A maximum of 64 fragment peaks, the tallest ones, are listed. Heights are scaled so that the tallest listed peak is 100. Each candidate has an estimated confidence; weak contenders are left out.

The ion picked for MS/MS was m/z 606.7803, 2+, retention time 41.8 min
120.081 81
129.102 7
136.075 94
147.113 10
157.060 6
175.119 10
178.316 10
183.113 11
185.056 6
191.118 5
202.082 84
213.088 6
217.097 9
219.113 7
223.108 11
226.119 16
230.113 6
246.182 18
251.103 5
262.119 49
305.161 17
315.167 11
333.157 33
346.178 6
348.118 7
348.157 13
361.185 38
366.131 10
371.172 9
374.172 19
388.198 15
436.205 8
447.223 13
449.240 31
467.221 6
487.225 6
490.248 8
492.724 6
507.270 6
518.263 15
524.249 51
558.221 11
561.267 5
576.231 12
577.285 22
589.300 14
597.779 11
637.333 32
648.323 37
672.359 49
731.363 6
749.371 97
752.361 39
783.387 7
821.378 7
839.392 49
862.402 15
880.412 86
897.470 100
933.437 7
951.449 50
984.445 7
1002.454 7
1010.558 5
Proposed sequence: GGFAMTASEDVK [very high]
Molecular formula: C51H81N13O19S
Calculated monoisotopic mass: 1211.5492 Da
Precursor error: -2.6 ppm
Share of listed intensity explained: 38%
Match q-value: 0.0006
Measured neutral mass: 1211.546 Da
Order not fixed by the main ion series: G1-F3, E9-D10
Peaks accounted for:
* 120.08 = Imm-F
* 129.10 = y1-H2O
* 147.11 = y1
* 246.18 = y2
* 262.12 = b3
* 305.16 = a4
* 333.16 = b4
* 467.22 = y9-H2O^2+
* 490.25 = y4
* 577.29 = y5
* 597.78 = precursor-H2O^2+
* 648.32 = y6
* 731.36 = y7-H2O
* 749.37 = y7
* 862.40 = y8-H2O
* 880.41 = y8
* 933.44 = y9-H2O
* 951.45 = y9

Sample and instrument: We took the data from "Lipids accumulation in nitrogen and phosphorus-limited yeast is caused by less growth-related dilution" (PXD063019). The study covers Yarrowia lipolytica and Rhodotorula toruloides. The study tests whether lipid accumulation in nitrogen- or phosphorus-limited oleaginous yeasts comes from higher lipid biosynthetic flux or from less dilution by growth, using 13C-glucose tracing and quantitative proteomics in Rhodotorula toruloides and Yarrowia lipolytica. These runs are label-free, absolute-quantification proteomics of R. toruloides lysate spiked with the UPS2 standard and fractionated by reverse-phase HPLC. Sample conditions: strain: IFO0880; material: cells; method: label-free data-dependent acquisition, Orbitrap Fusion Lumos. Proteolytic enzyme: trypsin. Fragmentation was done with HCD.